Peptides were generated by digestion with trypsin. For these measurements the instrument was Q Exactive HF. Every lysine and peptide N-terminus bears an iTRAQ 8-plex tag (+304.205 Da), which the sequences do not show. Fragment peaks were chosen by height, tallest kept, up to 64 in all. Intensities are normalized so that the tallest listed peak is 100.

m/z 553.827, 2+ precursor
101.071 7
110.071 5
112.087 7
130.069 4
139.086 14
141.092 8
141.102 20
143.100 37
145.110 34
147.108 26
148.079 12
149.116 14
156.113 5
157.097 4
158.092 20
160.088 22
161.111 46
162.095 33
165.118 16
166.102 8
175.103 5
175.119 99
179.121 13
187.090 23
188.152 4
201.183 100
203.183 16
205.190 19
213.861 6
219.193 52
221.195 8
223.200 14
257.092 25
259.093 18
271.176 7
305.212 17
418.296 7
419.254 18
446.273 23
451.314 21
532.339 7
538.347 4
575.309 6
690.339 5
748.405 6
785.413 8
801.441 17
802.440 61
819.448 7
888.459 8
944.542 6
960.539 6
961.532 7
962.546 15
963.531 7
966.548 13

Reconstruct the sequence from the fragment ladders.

A neutral mass of 1105.639 Da follows from the precursor at m/z 553.827 with charge 2+.

Starting from water plus a proton (19.018), the y series reads from the C-terminus:
y1 175.119: +156.101 = R
y(n) 446.273: +271.154 = a gap (residues unknown)
y(n) 575.309: +129.036 = E
The whole peptide (MH+) lies 531.34 above the last y ion, matching maybe A + R, or L/I + N, or Q + V, after taking off the terminal +304.21; order not shown

For the b series, read from the N-terminus and start from a proton (1.007):
b1 419.254: +418.247 = N with the terminal +304.21
b2 532.339: +113.085 = L/I
b4 748.405: +216.066 = maybe D + T, or E + S; order not shown
b5 819.448: +71.043 = A
What remains between the final b ion and the whole peptide (MH+, less water)? 269.19 = maybe L/I + R; order not shown

Joining the ladders at b 748.405 and y 446.273: 87.02 = S
Joining the ladders at b 819.448 and y 175.119: 113.09 = L/I

Calculated mass 1105.640 Da; matched peptide NLESALR. The masses do not tell L from I, so that choice is not read from the ladders.

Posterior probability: 99%
Fragment annotation:
y1	175.119
b5-NH3	802.440
y4	446.273
y1-NH3	158.092
b1	419.254
b5-H2O	801.441
intact tag	305.212
immonium R-NH3	112.087
b5	819.448
b2	532.339
y2-NH3	271.176
b4	748.405
y5	575.309